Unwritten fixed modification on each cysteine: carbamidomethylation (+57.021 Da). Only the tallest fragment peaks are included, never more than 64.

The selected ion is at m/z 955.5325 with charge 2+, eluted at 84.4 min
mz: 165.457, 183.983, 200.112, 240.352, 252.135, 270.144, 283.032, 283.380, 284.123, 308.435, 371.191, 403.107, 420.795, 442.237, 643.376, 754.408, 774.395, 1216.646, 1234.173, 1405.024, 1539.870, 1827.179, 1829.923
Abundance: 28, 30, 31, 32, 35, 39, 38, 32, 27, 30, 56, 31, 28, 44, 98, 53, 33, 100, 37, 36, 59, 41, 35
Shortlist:
  TPATPLLTSSAVQPATLNK (60%)
  none of these (40%)
Fragment matches:
643.38  y6
1216.65  y12
1539.87  y15
270.14  b3
371.19  b4
754.41  y7-NH3
252.14  b3-H2O

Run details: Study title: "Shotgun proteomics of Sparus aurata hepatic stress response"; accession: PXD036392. The analysed material came from Sparus aurata. Experimental condition: material: liver; trial: net handling; time: 45 days. Protease used: trypsin. MS instrument: Q Exactive.